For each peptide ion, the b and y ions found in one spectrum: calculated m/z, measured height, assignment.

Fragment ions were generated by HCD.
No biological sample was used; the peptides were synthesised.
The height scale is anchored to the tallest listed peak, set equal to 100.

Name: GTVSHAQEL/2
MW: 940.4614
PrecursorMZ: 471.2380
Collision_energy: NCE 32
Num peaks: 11
132.1019 100 y1
159.0764 42 b2
261.1445 6 y2
389.2031 7 y3
482.2358 14 b5
553.2729 34 b6
597.2991 13 y5
681.3315 49 b7
684.3311 25 y6
783.3995 32 y7
810.3741 34 b8

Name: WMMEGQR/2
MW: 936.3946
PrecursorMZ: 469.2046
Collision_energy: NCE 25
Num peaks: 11
175.1190 3 y1
303.1775 2 y2
310.6447 1 y5 2+
318.1271 17 b2
360.1990 12 y3
376.1649 1 y6 2+
449.1676 2 b3
489.2416 19 y4
578.2101 1 b4
620.2820 100 y5
751.3226 36 y6

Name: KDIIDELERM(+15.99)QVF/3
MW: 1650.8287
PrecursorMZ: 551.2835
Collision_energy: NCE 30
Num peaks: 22
166.0863 99 y1
244.1292 10 b2
265.1547 9 y2
293.1658 2 b5 2+
348.6785 1 y5 2+
357.2133 14 b3
357.6871 3 b6 2+
414.2291 2 b7 2+
470.2973 14 b4
534.2631 2 y8 2+
556.8010 10 b9 2+
585.3243 22 b5
630.3187 36 b10 2+
694.3480 100 b11 2+
696.3497 8 y5
714.3668 40 b6
743.8821 22 b12 2+
825.3923 6 y6
827.4509 6 b7
938.4764 1 y7
956.4935 1 b8
1112.5946 1 b9

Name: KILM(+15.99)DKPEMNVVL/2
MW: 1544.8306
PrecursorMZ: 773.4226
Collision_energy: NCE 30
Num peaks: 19
132.1019 5 y1
231.1703 15 y2
242.1863 23 b2
355.2704 16 b3
486.2652 4 b8 2+
502.3058 5 b4
551.7854 16 b9 2+
608.8069 39 b10 2+
617.3327 17 b5
658.3411 100 b11 2+
707.8752 55 b12 2+
745.4277 20 b6
801.4175 4 y7
929.5125 4 y8
1102.5635 8 b9
1216.6064 5 b10
1304.6588 20 y11
1315.6748 5 b11
1417.7429 10 y12